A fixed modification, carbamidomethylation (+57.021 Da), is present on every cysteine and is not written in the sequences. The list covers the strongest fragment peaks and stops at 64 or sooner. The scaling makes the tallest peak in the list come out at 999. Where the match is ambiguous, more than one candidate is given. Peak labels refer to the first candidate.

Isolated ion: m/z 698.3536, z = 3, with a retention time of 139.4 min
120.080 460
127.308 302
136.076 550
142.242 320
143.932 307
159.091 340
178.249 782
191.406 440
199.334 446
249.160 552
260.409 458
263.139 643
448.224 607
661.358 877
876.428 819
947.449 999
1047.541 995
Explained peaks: 448.22: y3, 947.45: y8, 661.36: b6, 1047.54: b10, 249.16: a2, 136.08: imm. Y, 159.09: imm. W
Sequence: YIIAEALSDAVAEALDWDK (60%); something unlisted (40%)
Neutral mass: 2092.039 Da

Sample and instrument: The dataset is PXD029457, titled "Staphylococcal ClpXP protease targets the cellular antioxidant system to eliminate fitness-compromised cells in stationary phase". The sample was sourced from Staphylococcus aureus. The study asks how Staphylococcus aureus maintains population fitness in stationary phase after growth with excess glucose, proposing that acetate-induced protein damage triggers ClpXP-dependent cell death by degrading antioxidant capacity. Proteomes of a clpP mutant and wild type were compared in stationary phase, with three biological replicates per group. Digestion was done with trypsin. Data were collected on Orbitrap Fusion Lumos.